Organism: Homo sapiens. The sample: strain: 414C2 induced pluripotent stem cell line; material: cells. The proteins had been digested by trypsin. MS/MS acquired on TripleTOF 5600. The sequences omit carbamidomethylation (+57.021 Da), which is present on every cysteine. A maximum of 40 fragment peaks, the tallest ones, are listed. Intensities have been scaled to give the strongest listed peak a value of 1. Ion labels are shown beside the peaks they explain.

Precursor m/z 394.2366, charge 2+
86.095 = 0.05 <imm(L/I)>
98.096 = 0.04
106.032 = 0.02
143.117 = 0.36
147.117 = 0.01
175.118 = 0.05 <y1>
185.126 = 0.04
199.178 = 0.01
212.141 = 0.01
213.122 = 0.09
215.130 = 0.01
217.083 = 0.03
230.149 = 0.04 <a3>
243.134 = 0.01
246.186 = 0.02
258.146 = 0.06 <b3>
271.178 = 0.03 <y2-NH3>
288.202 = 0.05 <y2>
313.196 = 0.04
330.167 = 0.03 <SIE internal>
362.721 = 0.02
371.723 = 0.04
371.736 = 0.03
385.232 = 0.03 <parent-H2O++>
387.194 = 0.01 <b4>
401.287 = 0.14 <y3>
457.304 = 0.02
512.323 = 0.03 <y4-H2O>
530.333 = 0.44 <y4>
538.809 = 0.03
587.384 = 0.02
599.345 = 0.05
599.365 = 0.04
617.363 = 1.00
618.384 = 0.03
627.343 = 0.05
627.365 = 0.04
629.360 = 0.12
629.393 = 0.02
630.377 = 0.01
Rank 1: GSIEILR (55%)
Neutral mass: 786.459 Da